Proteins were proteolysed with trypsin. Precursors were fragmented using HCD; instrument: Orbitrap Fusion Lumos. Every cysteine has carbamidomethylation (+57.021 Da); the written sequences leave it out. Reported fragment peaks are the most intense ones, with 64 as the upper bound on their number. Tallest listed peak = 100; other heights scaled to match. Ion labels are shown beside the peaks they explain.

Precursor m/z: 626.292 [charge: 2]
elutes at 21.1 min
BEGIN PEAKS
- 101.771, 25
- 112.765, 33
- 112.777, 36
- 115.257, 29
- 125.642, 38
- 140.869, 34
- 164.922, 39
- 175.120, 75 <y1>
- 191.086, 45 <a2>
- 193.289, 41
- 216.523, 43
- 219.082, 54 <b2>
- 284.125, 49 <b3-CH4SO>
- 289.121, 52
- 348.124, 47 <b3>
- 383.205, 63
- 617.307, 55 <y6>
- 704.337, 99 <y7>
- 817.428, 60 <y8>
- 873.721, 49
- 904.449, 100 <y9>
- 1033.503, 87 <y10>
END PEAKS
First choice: M(ox)AESLSGGEAQR
Certainty: 99%
Other possibilities: nothing close
Molecular formula: C48H82N16O21S
Matched intensity: 58%
Backbone bonds with an ion: 6 of 11
Stretches of unproven order: M1-A2, G7-Q11